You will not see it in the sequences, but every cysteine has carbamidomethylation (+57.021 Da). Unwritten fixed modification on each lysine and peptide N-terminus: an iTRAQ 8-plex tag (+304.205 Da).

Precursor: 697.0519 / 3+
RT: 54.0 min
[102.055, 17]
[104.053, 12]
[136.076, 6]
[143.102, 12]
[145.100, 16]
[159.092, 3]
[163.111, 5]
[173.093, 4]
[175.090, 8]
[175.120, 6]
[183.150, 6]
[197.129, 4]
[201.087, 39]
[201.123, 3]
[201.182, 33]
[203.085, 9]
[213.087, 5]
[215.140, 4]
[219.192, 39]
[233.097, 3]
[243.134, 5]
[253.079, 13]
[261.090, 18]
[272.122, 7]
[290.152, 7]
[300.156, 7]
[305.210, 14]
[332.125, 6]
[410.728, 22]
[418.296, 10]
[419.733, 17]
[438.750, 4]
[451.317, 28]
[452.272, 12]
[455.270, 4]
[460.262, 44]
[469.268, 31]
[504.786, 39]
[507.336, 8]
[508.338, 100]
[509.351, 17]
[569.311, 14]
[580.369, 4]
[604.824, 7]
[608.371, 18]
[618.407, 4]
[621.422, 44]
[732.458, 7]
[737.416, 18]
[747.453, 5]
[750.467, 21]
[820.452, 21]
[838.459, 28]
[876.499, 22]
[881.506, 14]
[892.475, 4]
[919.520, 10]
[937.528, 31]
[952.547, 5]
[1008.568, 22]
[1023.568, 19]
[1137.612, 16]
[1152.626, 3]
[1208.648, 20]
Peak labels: 102.055 imm E; 104.053 imm M; 173.093 internal AE-28; 175.090 internal AM-28; 201.087 internal AE; 201.123 internal TV; 203.085 internal AM; 215.140 internal EL-28; 233.097 internal ME-28; 243.134 internal EL; 261.090 internal ME; 272.122 internal AEA; 300.156 internal VAE; 305.210 whole tag; 451.317 y1; 508.338 y2; 608.371 b3; 621.422 y3; 732.458 y4-18; 737.416 b4; 750.467 y4; 820.452 b5-18; 838.459 b5; 881.506 y5; 919.520 b6-18; 937.528 b6; 952.547 y6; 1008.568 b7; 1137.612 b8; 1152.626 y8; 1208.648 b9
Peptide candidates:
1) FGVETVAEAMELGK | 99%
Modifications: only the fixed ones | Formula: C79[13C]14H153N21[15N]2O28S | Precursor error: -2.3 ppm | Intensity explained: 55% | Source protein: DNA polymerase (C7M84_010853, A0A423T2X9) | Location: 768-781 | Taxon: Penaeus vannamei | Observed mass: 2088.134 Da

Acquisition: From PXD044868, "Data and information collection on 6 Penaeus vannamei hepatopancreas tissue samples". Organism: Penaeus vannamei. Recorded for this sample: material: hepatopancreas; treatment: white spot syndrome virus infection; time: 12 h post infection. enzyme=trypsin. Instrument for these spectra: Q Exactive HF.